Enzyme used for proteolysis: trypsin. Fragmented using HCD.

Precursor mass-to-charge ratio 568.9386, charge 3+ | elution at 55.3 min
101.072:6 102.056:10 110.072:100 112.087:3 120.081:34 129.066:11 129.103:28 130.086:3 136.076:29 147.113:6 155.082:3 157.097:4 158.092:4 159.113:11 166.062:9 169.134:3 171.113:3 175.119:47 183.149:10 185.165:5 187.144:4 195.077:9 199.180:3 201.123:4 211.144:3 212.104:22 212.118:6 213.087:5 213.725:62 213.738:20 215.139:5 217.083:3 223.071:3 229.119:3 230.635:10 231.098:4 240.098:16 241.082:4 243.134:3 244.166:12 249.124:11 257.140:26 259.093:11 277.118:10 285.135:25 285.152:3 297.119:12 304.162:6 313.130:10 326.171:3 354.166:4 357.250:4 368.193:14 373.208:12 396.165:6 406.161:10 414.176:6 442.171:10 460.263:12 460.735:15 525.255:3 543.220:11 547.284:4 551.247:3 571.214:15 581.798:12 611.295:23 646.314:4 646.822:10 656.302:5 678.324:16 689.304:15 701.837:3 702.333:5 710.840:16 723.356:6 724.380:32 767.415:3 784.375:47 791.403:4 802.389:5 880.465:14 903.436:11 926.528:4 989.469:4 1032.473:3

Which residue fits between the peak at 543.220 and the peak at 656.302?
Gap 113.082: leucine or isoleucine (L/I), residue mass 113.084.

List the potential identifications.
HFEELETIMDRER [0.99]

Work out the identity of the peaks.
175.119 y(1); 304.162 y(2); 460.263 y(3); 230.635 y(3)++; 460.735 y(7)++; 525.255 y(8)++; 581.798 y(9)++; 646.314 y(10)++; 710.840 y(11)++; 784.375 y(12)++; 285.135 b(2); 414.176 b(3); 543.220 b(4); 656.302 b(5); 158.092 y(1)-NH3; 689.304 y(5)-NH3; 802.389 y(6)-NH3; 903.436 y(7)-NH3; 1032.473 y(8)-NH3; 701.837 y(11)-H2O++; 702.333 y(11)-NH3++; 396.165 b(3)-H2O; 257.140 a(2); 187.144 internal TI-CO; 213.087 internal ET-H2O; 215.139 internal TI; 231.098 internal ET; 241.082 internal EE-H2O; 243.134 internal EL; 249.124 internal FE-CO; 259.093 internal EE; 277.118 internal FE; 406.161 internal FEE; 102.056 imm. E; 110.072 imm. H; 112.087 imm. R-NH3; 120.081 imm. F

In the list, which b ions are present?
b2, b3, b4 and b5.